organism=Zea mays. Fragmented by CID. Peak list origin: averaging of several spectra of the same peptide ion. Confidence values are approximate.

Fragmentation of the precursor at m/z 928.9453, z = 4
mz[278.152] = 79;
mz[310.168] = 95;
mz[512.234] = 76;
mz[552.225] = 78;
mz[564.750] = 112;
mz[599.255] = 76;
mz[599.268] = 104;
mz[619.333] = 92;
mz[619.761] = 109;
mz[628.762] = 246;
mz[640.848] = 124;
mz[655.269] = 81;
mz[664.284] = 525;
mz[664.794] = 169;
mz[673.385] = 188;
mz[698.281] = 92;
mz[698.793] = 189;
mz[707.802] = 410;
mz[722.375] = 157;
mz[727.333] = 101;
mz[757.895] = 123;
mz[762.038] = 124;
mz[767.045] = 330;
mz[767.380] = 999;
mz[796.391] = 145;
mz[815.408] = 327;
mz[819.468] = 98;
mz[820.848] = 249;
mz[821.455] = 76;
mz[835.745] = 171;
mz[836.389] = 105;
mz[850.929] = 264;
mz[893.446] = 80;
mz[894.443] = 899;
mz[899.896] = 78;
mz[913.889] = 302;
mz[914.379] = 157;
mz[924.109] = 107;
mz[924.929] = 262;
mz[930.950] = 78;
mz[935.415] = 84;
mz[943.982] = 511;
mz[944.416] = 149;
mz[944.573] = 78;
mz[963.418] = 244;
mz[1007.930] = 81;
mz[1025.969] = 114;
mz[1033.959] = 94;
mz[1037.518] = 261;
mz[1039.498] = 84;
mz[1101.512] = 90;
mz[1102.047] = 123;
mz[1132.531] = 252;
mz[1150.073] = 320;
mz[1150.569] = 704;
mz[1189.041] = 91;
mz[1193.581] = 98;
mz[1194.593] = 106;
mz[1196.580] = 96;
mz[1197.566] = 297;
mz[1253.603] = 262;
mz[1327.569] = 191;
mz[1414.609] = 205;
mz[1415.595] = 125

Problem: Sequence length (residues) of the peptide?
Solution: Length: 32 residues.

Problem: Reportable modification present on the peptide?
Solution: Yes, it has deamidation on N20.

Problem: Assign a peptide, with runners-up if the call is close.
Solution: GEDLHLYDPSEASPEWVSAN(+0.98)AYPINHPLIWYK
Confidence: 99%

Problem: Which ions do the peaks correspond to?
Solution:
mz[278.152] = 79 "n/a";
mz[310.168] = 95 "y2";
mz[512.234] = 76 "n/a";
mz[552.225] = 78 "b5";
mz[564.750] = 112 "n/a";
mz[599.255] = 76 "n/a";
mz[599.268] = 104 "internal PEWVS";
mz[619.333] = 92 "n/a";
mz[619.761] = 109 "b11-18^2";
mz[628.762] = 246 "b11^2";
mz[640.848] = 124 "y10^2";
mz[655.269] = 81 "b12-18^2";
mz[664.284] = 525 "b12^2";
mz[664.794] = 169 "b12^2 isotope";
mz[673.385] = 188 "n/a";
mz[698.281] = 92 "n/a";
mz[698.793] = 189 "b13-18^2";
mz[707.802] = 410 "b13^2";
mz[722.375] = 157 "y11^2";
mz[727.333] = 101 "n/a";
mz[757.895] = 123 "y12^2";
mz[762.038] = 124 "n/a";
mz[767.045] = 330 "y19^3";
mz[767.380] = 999 "n/a";
mz[796.391] = 145 "n/a";
mz[815.408] = 327 "y13^2";
mz[819.468] = 98 "y6";
mz[820.848] = 249 "b15^2";
mz[821.455] = 76 "n/a";
mz[835.745] = 171 "n/a";
mz[836.389] = 105 "n/a";
mz[850.929] = 264 "y14^2";
mz[893.446] = 80 "n/a";
mz[894.443] = 899 "y15^2";
mz[899.896] = 78 "n/a";
mz[913.889] = 302 "b16^2";
mz[914.379] = 157 "b16^2 isotope";
mz[924.109] = 107 "y24^3";
mz[924.929] = 262 "n/a";
mz[930.950] = 78 "n/a";
mz[935.415] = 84 "n/a";
mz[943.982] = 511 "y16^2";
mz[944.416] = 149 "n/a";
mz[944.573] = 78 "n/a";
mz[963.418] = 244 "b17^2";
mz[1007.930] = 81 "n/a";
mz[1025.969] = 114 "n/a";
mz[1033.959] = 94 "n/a";
mz[1037.518] = 261 "n/a";
mz[1039.498] = 84 "n/a";
mz[1101.512] = 90 "y18^2";
mz[1102.047] = 123 "n/a";
mz[1132.531] = 252 "n/a";
mz[1150.073] = 320 "y19^2";
mz[1150.569] = 704 "y19^2 isotope";
mz[1189.041] = 91 "n/a";
mz[1193.581] = 98 "y20^2";
mz[1194.593] = 106 "n/a";
mz[1196.580] = 96 "n/a";
mz[1197.566] = 297 "n/a";
mz[1253.603] = 262 "n/a";
mz[1327.569] = 191 "b12";
mz[1414.609] = 205 "b13";
mz[1415.595] = 125 "b13 isotope"